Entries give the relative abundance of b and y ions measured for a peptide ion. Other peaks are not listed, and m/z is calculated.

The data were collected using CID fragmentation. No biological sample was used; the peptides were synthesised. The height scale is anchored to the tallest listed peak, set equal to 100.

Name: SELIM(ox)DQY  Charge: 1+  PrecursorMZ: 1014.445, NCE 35
310.140	3	y2+
330.166	6	b3+
425.167	7	y3+
443.250	8	b4+
572.202	63	y4+
590.285	20	b5+
685.286	28	y5+
705.312	31	b6+
798.370	42	y6+
833.371	100	b7+

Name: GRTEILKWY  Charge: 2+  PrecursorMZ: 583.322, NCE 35
315.178	1	b3+
368.160	25	y2+
444.220	4	b4+
492.785	100	b8++
496.255	6	y3+
557.304	7	b5+
609.340	3	y4+
670.388	21	b6+
722.424	2	y5+
798.483	92	b7+
984.562	2	b8+

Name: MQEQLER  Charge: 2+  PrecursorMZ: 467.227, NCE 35
175.119	5	y1+
260.106	29	b2+
304.162	9	y2+
389.149	9	b3+
401.706	11	y6++
417.246	9	y3+
517.208	3	b4+
545.304	17	y4+
630.292	4	b5+
674.347	100	y5+
759.334	4	b6+
802.405	14	y6+

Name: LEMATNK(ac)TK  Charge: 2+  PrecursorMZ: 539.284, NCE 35
243.134	46	b2+
248.160	3	y2+
317.182	1	y5++
374.174	11	b3+
418.266	27	y3+
445.212	11	b4+
482.742	25	y8++
532.309	12	y4+
633.357	30	y5+
660.302	2	b6+
704.394	38	y6+
830.408	3	b7+
835.434	100	y7+
931.455	8	b8+
964.477	4	y8+

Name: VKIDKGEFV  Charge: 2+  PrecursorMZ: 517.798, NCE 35
228.171	16	b2+
228.644	5	b4++
265.155	3	y2+
290.160	1	y5++
341.255	36	b3+
385.724	15	b7++
394.197	3	y3+
404.216	9	y7++
451.219	17	y4+
456.282	11	b4+
459.258	75	b8++
468.263	100	y8++
584.377	3	b5+
641.398	4	b6+
694.341	95	y6+
807.425	61	y7+
917.509	29	b8+
935.520	4	y8+

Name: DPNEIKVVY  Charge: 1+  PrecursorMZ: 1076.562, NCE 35
327.130	1	b3+
456.173	15	b4+
508.313	9	y4+
569.257	39	b5+
621.397	5	y5+
697.352	9	b6+
750.440	3	y6+
796.420	58	b7+
864.483	5	y7+
895.488	100	b8+
961.535	98	y8+

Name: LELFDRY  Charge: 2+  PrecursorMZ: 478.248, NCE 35
182.081	3	y1+
243.134	55	b2+
338.182	3	y2+
356.218	14	b3+
357.184	5	y5++
387.711	3	b6++
453.209	11	y3+
503.286	3	b4+
600.278	36	y4+
713.362	100	y5+
774.414	5	b6+
842.404	4	y6+

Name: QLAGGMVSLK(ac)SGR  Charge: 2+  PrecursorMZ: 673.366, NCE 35
232.140	6	y2+
242.150	8	b2+
313.187	8	b3+
319.172	25	y3+
345.201	1	y6++
370.208	2	b4+
427.230	2	b5+
488.766	3	y9++
489.278	34	y4+
514.284	2	b10++
517.277	6	y10++
552.795	8	y11++
558.270	9	b6+
602.362	23	y5+
609.337	5	y12++
657.339	18	b7+
689.394	100	y6+
744.371	3	b8+
788.462	49	y7+
857.455	7	b9+
919.503	12	y8+
976.524	13	y9+
1027.560	11	b10+
1033.546	26	y10+
1104.583	40	y11+
1114.593	3	b11+
1171.614	1	b12+
1217.667	1	y12+

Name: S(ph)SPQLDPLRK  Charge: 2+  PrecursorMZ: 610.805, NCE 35
255.038	2	b2+
352.090	6	b3+
480.149	5	b4+
483.790	100	y8++
513.351	69	y4+
527.306	2	y9++
537.753	3	b9++
593.233	26	b5+
628.378	14	y5+
708.260	20	b6+
741.462	4	y6+
869.520	2	y7+
918.397	1	b8+
966.573	2	y8+
1074.498	2	b9+

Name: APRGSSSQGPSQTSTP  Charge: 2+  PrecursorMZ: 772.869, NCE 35
217.118	8	y2+
304.150	14	y3+
325.198	6	b3+
382.220	1	b4+
469.252	4	b5+
533.257	3	y5+
556.284	9	b6+
570.773	5	b12++
621.297	11	b13++
643.316	7	b7+
664.813	46	b14++
688.824	9	y14++
715.337	6	b15++
717.341	22	y7+
737.350	9	y15++
828.396	19	b9+
902.421	5	y9+
989.453	10	y10+
1012.481	13	b11+
1076.485	4	y11+
1140.539	36	b12+
1163.517	1	y12+
1220.539	4	y13+
1241.587	41	b13+
1328.619	100	b14+
1376.640	2	y14+

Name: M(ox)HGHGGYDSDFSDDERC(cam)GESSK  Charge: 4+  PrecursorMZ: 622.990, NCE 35
234.145	2	y2+
240.095	4	b4++
268.605	3	b5++
275.129	2	y7+++
285.102	6	b2+
297.116	6	b6++
318.143	3	y8+++
321.177	9	y3+
342.123	2	b3+
356.486	2	y9+++
378.648	10	b7++
394.828	2	y10+++
407.486	1	b11+++
412.190	6	y7++
423.839	2	y11+++
436.161	29	b8++
450.219	2	y4+
472.861	6	y12+++
474.839	3	b13+++
476.711	100	y8++
479.182	18	b4+
507.241	3	y5+
511.204	2	y13+++
513.181	5	b14+++
534.225	25	y9++
536.203	3	b5+
537.191	27	b10++
540.214	6	y14+++
556.195	9	b15+++
578.557	9	y15+++
591.738	23	y10++
593.225	13	b6+
608.229	7	b16+++
610.725	14	b11++
632.911	2	y16+++
635.254	39	y11++
651.918	2	y17+++
654.241	5	b12++
661.572	2	b17+++
667.272	3	y6+
670.925	3	y18+++
680.580	3	b18+++
708.788	74	y12++
711.754	9	b13++
716.612	3	y19+++
723.594	20	b19+++
735.619	27	y20+++
752.604	3	b20+++
756.288	8	b7+
766.302	41	y13++
769.268	34	b14++
781.305	11	y21+++
781.615	10	b21+++
809.818	78	y14++
823.373	2	y7+
833.789	6	b15++
867.331	51	y15++
871.315	8	b8+
911.840	2	b16++
948.863	13	y16++
952.415	4	y8+
958.347	2	b9+
977.374	7	y17++
1005.885	9	y18++
1073.374	3	b10+
1074.414	4	y19++
1084.887	2	b19++